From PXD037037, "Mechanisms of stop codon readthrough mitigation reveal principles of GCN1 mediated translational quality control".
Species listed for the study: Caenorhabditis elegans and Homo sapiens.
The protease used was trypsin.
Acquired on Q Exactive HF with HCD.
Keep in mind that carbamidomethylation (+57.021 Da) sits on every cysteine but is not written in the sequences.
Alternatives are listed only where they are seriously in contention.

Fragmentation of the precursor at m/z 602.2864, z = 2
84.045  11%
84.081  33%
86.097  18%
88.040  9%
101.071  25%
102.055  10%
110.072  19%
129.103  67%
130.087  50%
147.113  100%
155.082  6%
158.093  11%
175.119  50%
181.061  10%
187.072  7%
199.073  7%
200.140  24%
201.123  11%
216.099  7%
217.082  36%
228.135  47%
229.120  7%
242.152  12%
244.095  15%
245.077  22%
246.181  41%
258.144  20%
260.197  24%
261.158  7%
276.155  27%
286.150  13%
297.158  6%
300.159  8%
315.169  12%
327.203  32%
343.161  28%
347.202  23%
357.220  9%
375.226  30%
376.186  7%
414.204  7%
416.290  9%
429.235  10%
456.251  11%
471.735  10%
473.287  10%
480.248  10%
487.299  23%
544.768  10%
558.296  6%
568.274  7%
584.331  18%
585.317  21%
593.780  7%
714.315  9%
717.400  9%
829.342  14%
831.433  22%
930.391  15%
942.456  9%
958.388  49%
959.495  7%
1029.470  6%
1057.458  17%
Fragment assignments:
147.113: y1
246.181: y2
375.226: y3
717.400: y6
831.433: y7
959.495: y8
480.248: y8++
544.768: y9++
245.077: b2
714.315: b6
829.342: b7
958.388: b8
1057.458: b9
129.103: y1-H2O
130.087: y1-NH3
357.220: y3-H2O
315.169: y5-NH3++
942.456: y8-NH3
471.735: y8-NH3++
88.040: a1
217.082: a2
930.391: a8
593.780: p-NH3++
84.045: imm E-H2O
84.081: imm K-NH3
101.071: imm Q
102.055: imm E
Call: DEQNARDEVK
Chance of being right: 0.99
Modified residues: none | Monoisotopic mass: 1202.5527 Da | Precursor mass error: +4.6 ppm | Explained intensity: 53% | Backbone bonds with an ion: 8 of 9 | Source protein: Protein containing ALS2cr12 (ALS2CR12) signature (B0507.8, Q22882) | Location: 7-16 | Taxon: Caenorhabditis elegans | Order not shown by the fragments: A5-R6